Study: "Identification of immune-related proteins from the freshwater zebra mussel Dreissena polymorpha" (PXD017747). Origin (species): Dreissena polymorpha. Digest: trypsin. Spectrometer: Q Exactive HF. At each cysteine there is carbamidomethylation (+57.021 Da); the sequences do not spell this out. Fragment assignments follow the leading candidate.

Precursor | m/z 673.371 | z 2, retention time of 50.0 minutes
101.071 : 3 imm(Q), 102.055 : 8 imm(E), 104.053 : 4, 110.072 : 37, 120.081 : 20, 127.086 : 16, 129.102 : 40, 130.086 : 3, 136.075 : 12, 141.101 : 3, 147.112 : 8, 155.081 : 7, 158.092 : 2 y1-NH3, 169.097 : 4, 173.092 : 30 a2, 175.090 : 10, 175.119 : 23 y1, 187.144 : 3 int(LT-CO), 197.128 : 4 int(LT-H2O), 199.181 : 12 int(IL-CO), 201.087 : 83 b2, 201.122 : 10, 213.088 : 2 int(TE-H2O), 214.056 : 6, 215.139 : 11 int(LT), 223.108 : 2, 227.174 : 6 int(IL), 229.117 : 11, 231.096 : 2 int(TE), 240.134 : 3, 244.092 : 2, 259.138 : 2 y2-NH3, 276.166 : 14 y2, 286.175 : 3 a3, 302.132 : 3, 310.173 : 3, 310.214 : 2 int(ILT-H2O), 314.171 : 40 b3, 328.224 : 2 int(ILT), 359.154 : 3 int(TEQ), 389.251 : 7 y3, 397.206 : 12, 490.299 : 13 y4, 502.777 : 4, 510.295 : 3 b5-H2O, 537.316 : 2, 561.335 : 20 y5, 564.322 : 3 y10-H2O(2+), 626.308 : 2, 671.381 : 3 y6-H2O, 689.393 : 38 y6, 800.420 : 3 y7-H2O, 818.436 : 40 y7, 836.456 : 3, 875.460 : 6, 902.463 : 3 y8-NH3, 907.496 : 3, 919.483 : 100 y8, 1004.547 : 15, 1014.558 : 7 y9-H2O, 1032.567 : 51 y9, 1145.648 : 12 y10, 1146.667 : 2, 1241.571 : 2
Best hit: AEILTEQATITR - 99%
Modified residues: none | Formula: C57H100N16O21 | Intensity explained: 69% | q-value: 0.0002 | Taxon: Dreissena polymorpha | Neutral mass: 1344.727 Da